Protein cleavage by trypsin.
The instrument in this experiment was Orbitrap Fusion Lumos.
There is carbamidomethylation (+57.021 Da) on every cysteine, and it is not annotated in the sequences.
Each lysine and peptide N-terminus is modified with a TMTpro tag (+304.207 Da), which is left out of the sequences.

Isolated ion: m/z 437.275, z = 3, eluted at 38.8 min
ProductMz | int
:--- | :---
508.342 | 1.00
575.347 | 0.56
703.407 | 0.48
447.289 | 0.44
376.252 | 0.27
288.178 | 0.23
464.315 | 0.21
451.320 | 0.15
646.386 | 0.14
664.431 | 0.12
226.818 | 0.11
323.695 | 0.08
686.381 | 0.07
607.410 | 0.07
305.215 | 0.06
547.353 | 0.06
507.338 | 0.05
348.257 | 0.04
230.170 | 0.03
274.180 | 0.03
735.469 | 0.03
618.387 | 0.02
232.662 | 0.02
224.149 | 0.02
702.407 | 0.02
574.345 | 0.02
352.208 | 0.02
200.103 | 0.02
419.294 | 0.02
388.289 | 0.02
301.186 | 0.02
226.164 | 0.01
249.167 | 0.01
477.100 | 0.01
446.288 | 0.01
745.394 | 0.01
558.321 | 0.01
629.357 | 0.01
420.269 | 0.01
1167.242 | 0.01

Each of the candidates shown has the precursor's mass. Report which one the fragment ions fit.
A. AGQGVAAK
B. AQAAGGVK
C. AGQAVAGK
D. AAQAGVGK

AAQAGVGK, labeled D.

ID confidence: 0.99
Assigned peaks: y2 508.342; b3 575.347; b5 703.407; b2 447.289; b1 376.252; y1 451.320; b4 646.386; y4 664.431; b5-NH3 686.381; y3 607.410; tag ion 305.215; a3 547.353; a1 348.257; y5 735.469; a4 618.387; AQ internal 200.103; a2 419.294; y1^2+ 226.164; b3-NH3 558.321; b4-NH3 629.357